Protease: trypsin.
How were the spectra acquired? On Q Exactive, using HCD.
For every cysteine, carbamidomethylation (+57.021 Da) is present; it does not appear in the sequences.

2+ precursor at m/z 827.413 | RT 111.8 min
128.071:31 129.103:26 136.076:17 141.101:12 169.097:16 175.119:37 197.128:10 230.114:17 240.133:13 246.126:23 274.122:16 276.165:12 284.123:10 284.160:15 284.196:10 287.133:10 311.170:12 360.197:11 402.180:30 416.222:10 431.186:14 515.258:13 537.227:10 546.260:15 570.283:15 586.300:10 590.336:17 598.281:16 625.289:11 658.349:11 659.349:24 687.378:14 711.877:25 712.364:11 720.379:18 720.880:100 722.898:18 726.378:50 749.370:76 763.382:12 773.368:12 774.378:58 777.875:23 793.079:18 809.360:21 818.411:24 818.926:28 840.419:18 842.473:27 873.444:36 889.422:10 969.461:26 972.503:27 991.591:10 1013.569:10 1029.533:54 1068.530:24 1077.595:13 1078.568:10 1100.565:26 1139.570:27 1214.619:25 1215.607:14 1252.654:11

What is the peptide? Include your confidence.
VGPGENAGVVDLGEGQR, near certain, 99%

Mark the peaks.
y15++ = 749.370, y7+ = 774.378, y10+ = 1029.533, y1+ = 175.119, y8+ = 873.444, y9+ = 972.503, a2+ = 129.103, y11+ = 1100.565, y12+ = 1214.619, p-H2O++ = 818.411, y6+ = 659.349, y16++ = 777.875, y5+ = 546.260, b4+ = 311.170, b9-H2O+ = 763.382, b7+ = 625.289, y3+ = 360.197, int PGE = 284.123, b6-NH3+ = 537.227

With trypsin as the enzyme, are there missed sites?
There are none.